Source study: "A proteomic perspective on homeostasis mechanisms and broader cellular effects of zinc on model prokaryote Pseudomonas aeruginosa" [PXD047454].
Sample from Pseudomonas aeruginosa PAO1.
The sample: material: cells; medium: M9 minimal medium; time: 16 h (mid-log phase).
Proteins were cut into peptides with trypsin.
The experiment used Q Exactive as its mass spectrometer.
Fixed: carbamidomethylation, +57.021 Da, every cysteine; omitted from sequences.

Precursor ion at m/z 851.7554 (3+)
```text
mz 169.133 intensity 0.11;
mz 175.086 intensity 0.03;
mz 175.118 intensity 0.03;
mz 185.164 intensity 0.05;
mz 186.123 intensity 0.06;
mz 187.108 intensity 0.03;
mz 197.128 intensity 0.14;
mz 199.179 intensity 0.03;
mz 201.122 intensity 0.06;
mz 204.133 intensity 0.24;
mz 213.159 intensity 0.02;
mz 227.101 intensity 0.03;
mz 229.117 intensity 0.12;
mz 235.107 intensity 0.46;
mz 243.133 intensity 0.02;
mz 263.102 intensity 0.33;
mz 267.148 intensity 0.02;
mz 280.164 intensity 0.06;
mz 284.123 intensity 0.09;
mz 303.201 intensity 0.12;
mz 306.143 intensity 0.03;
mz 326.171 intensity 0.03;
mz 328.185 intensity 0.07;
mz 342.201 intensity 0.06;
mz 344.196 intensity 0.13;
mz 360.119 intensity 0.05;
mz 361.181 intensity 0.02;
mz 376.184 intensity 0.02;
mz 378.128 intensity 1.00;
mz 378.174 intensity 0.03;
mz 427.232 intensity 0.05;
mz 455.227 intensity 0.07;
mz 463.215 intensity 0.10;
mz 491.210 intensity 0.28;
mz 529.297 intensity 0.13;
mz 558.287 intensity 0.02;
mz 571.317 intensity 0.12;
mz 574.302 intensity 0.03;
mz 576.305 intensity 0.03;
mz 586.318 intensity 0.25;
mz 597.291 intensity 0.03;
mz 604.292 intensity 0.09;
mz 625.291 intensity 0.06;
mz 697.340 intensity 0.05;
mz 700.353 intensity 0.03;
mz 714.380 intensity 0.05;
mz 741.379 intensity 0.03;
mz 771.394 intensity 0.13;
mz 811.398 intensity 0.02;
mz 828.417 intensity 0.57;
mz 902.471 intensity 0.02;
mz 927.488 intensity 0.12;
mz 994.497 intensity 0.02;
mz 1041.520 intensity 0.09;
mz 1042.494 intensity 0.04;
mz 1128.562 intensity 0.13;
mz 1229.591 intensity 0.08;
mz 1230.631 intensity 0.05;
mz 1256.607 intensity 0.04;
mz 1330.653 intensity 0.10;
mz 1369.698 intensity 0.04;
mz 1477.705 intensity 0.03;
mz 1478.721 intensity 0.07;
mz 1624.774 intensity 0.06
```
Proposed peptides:
- DFDLIEPVFFTTSNVGGQGPEVGK | 0.99
Modified residues: none
Precursor error: +0.3 ppm
Explained intensity: 82%
Precursor neutral mass: 2552.244 Da
Residues whose order the peaks leave open: D1-F2, E6-V8, P20-E21, G23-K24
What each peak is:
```text
mz 169.133 intensity 0.11 (internal PV-CO);
mz 175.086 intensity 0.03 (?);
mz 175.118 intensity 0.03 (?);
mz 185.164 intensity 0.05 (?);
mz 186.123 intensity 0.06 (y(2)-H2O);
mz 187.108 intensity 0.03 (y(2)-NH3);
mz 197.128 intensity 0.14 (internal PV);
mz 199.179 intensity 0.03 (?);
mz 201.122 intensity 0.06 (internal DL-CO);
mz 204.133 intensity 0.24 (y(2));
mz 213.159 intensity 0.02 (?);
mz 227.101 intensity 0.03 (internal EP);
mz 229.117 intensity 0.12 (internal DL);
mz 235.107 intensity 0.46 (a(2));
mz 243.133 intensity 0.02 (internal IE);
mz 263.102 intensity 0.33 (b(2));
mz 267.148 intensity 0.02 (?);
mz 280.164 intensity 0.06 (?);
mz 284.123 intensity 0.09 (internal GPE);
mz 303.201 intensity 0.12 (y(3));
mz 306.143 intensity 0.03 (?);
mz 326.171 intensity 0.03 (internal EPV);
mz 328.185 intensity 0.07 (?);
mz 342.201 intensity 0.06 (internal DLI);
mz 344.196 intensity 0.13 (internal PVF);
mz 360.119 intensity 0.05 (b(3)-H2O);
mz 361.181 intensity 0.02 (?);
mz 376.184 intensity 0.02 (internal FDL);
mz 378.128 intensity 1.00 (b(3));
mz 378.174 intensity 0.03 (?);
mz 427.232 intensity 0.05 (?);
mz 455.227 intensity 0.07 (?);
mz 463.215 intensity 0.10 (a(4));
mz 491.210 intensity 0.28 (b(4));
mz 529.297 intensity 0.13 (y(5));
mz 558.287 intensity 0.02 (?);
mz 571.317 intensity 0.12 (?);
mz 574.302 intensity 0.03 (?);
mz 576.305 intensity 0.03 (?);
mz 586.318 intensity 0.25 (y(6));
mz 597.291 intensity 0.03 (?);
mz 604.292 intensity 0.09 (b(5));
mz 625.291 intensity 0.06 (?);
mz 697.340 intensity 0.05 (y(7)-NH3);
mz 700.353 intensity 0.03 (?);
mz 714.380 intensity 0.05 (y(7));
mz 741.379 intensity 0.03 (?);
mz 771.394 intensity 0.13 (y(8));
mz 811.398 intensity 0.02 (y(9)-NH3);
mz 828.417 intensity 0.57 (y(9));
mz 902.471 intensity 0.02 (?);
mz 927.488 intensity 0.12 (y(10));
mz 994.497 intensity 0.02 (?);
mz 1041.520 intensity 0.09 (y(11));
mz 1042.494 intensity 0.04 (?);
mz 1128.562 intensity 0.13 (y(12));
mz 1229.591 intensity 0.08 (y(13));
mz 1230.631 intensity 0.05 (?);
mz 1256.607 intensity 0.04 (?);
mz 1330.653 intensity 0.10 (y(14));
mz 1369.698 intensity 0.04 (?);
mz 1477.705 intensity 0.03 (y(15));
mz 1478.721 intensity 0.07 (?);
mz 1624.774 intensity 0.06 (y(16))
```